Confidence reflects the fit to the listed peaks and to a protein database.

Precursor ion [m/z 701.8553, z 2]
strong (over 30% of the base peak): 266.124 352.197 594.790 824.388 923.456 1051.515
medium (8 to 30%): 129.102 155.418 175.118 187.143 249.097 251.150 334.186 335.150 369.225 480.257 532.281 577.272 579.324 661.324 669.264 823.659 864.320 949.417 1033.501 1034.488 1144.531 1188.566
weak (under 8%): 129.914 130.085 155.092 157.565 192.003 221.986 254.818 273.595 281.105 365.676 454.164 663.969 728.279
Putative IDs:
1) TLHQVYEQTQR (99%)
PTMs: none | Molecular formula: C60H95N19O20 | Precursor error: -2.9 ppm | Intensity explained: 72% | Bond coverage: 7 of 10 | Order taken from the database: T1-L2, Q8-Q10
Peaks accounted for: y1 at 175.118 | y4 at 532.281 | y5 at 661.324 | y6 at 824.388 | y7 at 923.456 | y8 at 1051.515 | y9 at 1188.566 | y9 2+ at 594.790 | b3 at 352.197 | b4 at 480.257 | b5 at 579.324 | y8-H2O at 1033.501 | y8-NH3 at 1034.488 | b3-H2O at 334.186 | a2 at 187.143 | int LH at 251.150 | int HQ at 266.124

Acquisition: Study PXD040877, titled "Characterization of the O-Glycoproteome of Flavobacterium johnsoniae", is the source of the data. This sample is of Flavobacterium johnsoniae UW101 origin. Conditions of this sample: strain: UW101; extract: SDS-PAGE gel bands, trypsin digest. Digestion enzyme: trypsin. Acquired on Orbitrap Fusion Lumos.